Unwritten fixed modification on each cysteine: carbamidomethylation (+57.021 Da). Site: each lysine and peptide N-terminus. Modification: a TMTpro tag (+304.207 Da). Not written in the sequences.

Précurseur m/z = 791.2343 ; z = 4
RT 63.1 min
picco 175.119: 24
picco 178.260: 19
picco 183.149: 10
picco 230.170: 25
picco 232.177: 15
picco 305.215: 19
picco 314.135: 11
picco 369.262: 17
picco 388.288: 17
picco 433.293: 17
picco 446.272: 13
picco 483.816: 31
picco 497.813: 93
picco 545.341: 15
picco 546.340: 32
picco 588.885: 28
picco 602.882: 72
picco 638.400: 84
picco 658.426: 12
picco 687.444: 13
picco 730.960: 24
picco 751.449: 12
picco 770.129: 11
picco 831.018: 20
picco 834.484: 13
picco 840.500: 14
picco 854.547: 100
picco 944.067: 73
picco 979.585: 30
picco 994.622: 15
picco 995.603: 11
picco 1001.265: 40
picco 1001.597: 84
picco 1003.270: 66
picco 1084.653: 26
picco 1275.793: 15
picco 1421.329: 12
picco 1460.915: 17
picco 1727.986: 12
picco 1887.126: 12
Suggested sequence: KQEPIAPESISSKPVIVTGLR 99%
Chemical formula: C124[13C]21H248N30[15N]6O40
Monoisotopic mass: 3160.9005 Da
Protein match: Titin (Ttn, A2ASS6)
Position in protein: 34628-34648
Taxon: Mus musculus
Peak labels:
* 175.119 = y1
* 305.215 = intact tag
* 314.135 = PES internal
* 369.262 = b1++
* 433.293 = b2++
* 446.272 = y4
* 497.813 = b3++
* 545.341 = y5
* 546.340 = b4++
* 602.882 = b5++
* 638.400 = b6++
* 658.426 = y6
* 687.444 = y10++
* 730.960 = y11++
* 751.449 = b8++
* 770.129 = b13+++
* 831.018 = y13++
* 854.547 = y8
* 944.067 = y15++
* 979.585 = y16++
* 994.622 = b3
* 1084.653 = y18++
* 1275.793 = b6
* 1460.915 = y11
* 1887.126 = y15

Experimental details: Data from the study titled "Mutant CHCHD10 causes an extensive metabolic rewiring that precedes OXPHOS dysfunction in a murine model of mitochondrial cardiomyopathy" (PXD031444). The biological material was derived from Mus musculus. The sample: material: heart. The enzyme used for digestion was trypsin. Instrument used: Orbitrap Fusion Lumos. Fragmentation used: HCD.